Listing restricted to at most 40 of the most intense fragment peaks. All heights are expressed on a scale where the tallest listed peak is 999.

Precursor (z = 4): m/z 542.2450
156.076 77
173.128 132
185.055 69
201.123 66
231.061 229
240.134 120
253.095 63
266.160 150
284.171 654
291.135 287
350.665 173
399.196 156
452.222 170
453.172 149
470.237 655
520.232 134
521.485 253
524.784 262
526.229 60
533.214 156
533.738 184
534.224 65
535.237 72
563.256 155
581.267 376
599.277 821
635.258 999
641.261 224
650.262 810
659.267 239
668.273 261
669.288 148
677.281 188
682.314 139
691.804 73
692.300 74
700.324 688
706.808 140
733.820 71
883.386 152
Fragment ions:
284.171	y2
399.196	y3
470.237	y4
599.277	y5
700.324	y6
350.665	y6(2+)
231.061	b2
677.281	b10(2+)
733.820	b11(2+)
266.160	y2-18
452.222	y4-18
581.267	y5-18
291.135	y5-18(2+)
682.314	y6-18
668.273	b10-18(2+)
253.095	internal-DH
453.172	internal-EADH
Putative peptide: DDEK[Hex]ETKETDITEADHK
ID confidence: very low, 30%
Other contenders: DDEKETK[Hex]ETDITEADHK - very low, 20%
Neutral mass: 2164.951 Da

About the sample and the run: The sample derives from Arabidopsis thaliana. Sample conditions: material: seedling nuclei; time: 10 days old; genotype: DEK3 T313A-GFP (phospho-null); treatment: GFP immunoprecipitation; extract: anti-GFP pull-down of cross-linked nuclear extract. The digest was prepared with trypsin. Precursors were fragmented using HCD; instrument: Q Exactive.